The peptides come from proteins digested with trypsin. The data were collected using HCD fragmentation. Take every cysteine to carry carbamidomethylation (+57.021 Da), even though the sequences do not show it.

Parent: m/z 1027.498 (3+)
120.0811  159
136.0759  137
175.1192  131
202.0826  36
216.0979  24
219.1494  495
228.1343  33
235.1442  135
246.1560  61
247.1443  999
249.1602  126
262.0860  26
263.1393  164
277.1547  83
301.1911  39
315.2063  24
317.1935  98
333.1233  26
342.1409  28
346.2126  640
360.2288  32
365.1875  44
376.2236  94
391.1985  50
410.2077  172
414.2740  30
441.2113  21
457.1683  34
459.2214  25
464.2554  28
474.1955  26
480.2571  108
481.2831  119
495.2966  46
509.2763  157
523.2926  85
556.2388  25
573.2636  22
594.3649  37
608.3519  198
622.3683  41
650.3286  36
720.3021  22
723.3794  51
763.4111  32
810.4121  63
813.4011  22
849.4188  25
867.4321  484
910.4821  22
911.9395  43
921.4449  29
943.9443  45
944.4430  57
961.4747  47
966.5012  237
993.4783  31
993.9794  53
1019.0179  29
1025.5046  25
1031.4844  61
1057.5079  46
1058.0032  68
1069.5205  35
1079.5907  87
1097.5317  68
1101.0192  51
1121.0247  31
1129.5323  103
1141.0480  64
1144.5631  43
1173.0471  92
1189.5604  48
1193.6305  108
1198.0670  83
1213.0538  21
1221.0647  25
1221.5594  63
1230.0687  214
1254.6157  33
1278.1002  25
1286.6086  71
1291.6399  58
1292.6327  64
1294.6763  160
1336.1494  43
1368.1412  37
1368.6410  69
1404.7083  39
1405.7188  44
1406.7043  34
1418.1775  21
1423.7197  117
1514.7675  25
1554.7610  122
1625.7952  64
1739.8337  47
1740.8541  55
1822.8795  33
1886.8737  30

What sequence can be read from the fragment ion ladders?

The precursor has m/z 1027.498 and charge 3+, which gives a neutral mass of 3079.472 Da.

The y ladder begins at 19.018 (water plus a proton) and is read from the C-terminus:
y1 175.1192: +156.1014 = R
y2 246.1560: +71.0368 = A
y3 317.1935: +71.0375 = A
y4 480.2571: +163.0636 = Y
y5 608.3519: +128.0948 = K
y6 723.3794: +115.0275 = D
y7 810.4121: +87.0327 = S
y8 867.4321: +57.0200 = G
y9 966.5012: +99.0691 = V
y10 1079.5907: +113.0895 = L/I
y11 1193.6305: +114.0398 = N
y12 1294.6763: +101.0458 = T
y13 1423.7197: +129.0434 = E
y14 1554.7610: +131.0413 = M
y15 1625.7952: +71.0342 = A
y16 1739.8337: +114.0385 = N
y17 1886.8737: +147.0400 = M(+15.99)
End of the y ladder to MH+: 1193.61 = an unassigned stretch

The b-ion series, read from the N-terminus, with a start of 1.007 (one proton):
b2 247.1443: +246.1370 = tentatively F + V, order unknown
b3 346.2126: +99.0683 = V
b4 509.2763: +163.0637 = Y

b 509.2763 plus y 1886.8737 differs from the neutral mass plus two protons by 685.34 = an unassigned stretch

Partial sequence: {246.1370}VY{685.34}M[Oxidation]NAMETNLVGSDKYAAR. L is written for L/I.

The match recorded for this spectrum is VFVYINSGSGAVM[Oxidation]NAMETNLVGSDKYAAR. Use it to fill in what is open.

Gap 246.1370 -> VF (246.137)
Gap 685.34 -> INSGSGAV (685.340)
The peptide's calculated mass is 3079.474 Da.

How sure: very strong, 99%
Peak annotations:
175.12 → y1
246.16 → y2
317.19 → y3
480.26 → y4
608.35 → y5
723.38 → y6
810.41 → y7
867.43 → y8
966.50 → y9
1079.59 → y10
1193.63 → y11
1294.68 → y12
1423.72 → y13
1554.76 → y14
1625.80 → y15
813.40 → y15++
1739.83 → y16
1886.87 → y17
943.94 → y17++
993.48 → y18++
1057.51 → y20++
1101.02 → y21++
1129.53 → y22++
1173.05 → y23++
1230.07 → y24++
1286.61 → y25++
1368.14 → y26++
247.14 → b2
346.21 → b3
509.28 → b4
1418.18 → b27++
849.42 → y8-H2O
1405.72 → y13-H2O
1406.70 → y13-NH3
1822.88 → y17-CH4SO
911.94 → y17-CH4SO++
961.47 → y18-CH4SO++
1025.50 → y20-CH4SO++
1097.53 → y22-CH4SO++
1121.02 → y22-NH3++
1141.05 → y23-CH4SO++
1198.07 → y24-CH4SO++
1221.06 → y24-H2O++
1221.56 → y24-NH3++
1254.62 → y25-CH4SO++
1278.10 → y25-NH3++
1336.15 → y26-CH4SO++
219.15 → a2
481.28 → a4
202.08 → int(NS)
216.10 → int(TN)
228.13 → int(IN)
235.14 → int(VY-CO)
249.16 → int(YI-CO)
262.09 → int(M[Oxidation]N)
263.14 → int(VY)
277.15 → int(YI)
333.12 → int(M[Oxidation]NA)
376.22 → int(VYI)
391.20 → int(YIN)
410.21 → int(FVY)
523.29 → int(FVYI)
120.08 → imm(F)
136.08 → imm(Y)
944.44 → y17++ isotope
993.98 → y18++ isotope
1058.00 → y20++ isotope
1368.64 → y26++ isotope